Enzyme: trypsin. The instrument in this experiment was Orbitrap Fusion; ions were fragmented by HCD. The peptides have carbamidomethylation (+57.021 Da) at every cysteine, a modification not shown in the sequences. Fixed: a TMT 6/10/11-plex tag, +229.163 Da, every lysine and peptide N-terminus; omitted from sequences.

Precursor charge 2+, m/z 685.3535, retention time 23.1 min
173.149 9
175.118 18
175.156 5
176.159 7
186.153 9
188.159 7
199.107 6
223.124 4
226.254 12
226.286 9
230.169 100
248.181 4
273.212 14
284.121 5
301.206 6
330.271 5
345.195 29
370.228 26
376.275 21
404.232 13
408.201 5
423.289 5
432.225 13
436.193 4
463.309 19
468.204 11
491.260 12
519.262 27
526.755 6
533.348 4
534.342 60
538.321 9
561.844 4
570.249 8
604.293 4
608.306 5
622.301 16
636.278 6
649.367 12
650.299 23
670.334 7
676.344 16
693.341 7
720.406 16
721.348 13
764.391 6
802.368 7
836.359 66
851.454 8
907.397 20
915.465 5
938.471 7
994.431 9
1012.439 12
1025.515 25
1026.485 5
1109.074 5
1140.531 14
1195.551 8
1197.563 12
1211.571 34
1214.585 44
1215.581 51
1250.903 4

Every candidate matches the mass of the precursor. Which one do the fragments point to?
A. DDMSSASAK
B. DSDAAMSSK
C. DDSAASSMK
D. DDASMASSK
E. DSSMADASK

Pick E, DSSMADASK. Totals of matched b and y ions: 6 for A, 8 for B, 4 for C, 6 for D and 16 for E.

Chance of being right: 99%
Peak annotations: tag ion (230.169), b6 (836.359), y3 (534.342), b1 (345.195), b3 (519.262), y8 (1025.515), b4 (650.299), y1 (376.275), b7 (907.397), y2 (463.309), parent-H2O²⁺ (676.344), a4 (622.301), y5 (720.406), b2 (432.225), a2 (404.232), b5 (721.348), a3 (491.260), y4 (649.367), b8 (994.431), y6 (851.454), y7 (938.471), a5 (693.341)